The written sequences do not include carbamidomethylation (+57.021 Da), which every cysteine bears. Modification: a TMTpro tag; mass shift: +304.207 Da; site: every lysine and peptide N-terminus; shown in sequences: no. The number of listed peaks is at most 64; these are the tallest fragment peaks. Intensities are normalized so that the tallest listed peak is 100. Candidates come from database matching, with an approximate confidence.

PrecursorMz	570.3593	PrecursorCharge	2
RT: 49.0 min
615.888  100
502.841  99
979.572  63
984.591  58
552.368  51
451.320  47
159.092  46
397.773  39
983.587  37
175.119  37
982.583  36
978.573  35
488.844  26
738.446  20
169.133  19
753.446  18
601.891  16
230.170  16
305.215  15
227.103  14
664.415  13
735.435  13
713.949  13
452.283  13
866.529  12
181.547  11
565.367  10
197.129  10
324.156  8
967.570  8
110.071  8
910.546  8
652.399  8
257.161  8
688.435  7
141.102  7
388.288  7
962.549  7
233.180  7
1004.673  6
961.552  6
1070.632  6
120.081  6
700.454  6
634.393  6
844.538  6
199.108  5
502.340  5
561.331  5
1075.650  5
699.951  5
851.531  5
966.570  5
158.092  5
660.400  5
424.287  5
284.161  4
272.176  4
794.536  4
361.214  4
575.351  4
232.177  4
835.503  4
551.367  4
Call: FISTLVR, probable
Modified residues: only the fixed ones
Error: +0.5 ppm
Explained intensity: 15%
Bonds covered: 6 of 6
Neutral mass: 1138.704 Da
Peaks accounted for: 120.081 F immonium, 158.092 y1-17, 175.119 y1, 257.161 y2-17, 305.215 cleaved tag, 424.287 a1, 452.283 b1, 565.367 b2, 575.351 y5, 634.393 b3-18, 652.399 b3, 688.435 y6, 735.435 b4-18, 753.446 b4, 866.529 b5

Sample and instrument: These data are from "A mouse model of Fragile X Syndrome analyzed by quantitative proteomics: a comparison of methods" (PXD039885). organism=Mus musculus. The digesting enzyme was trypsin. How were the spectra acquired? On Orbitrap Eclipse, using HCD.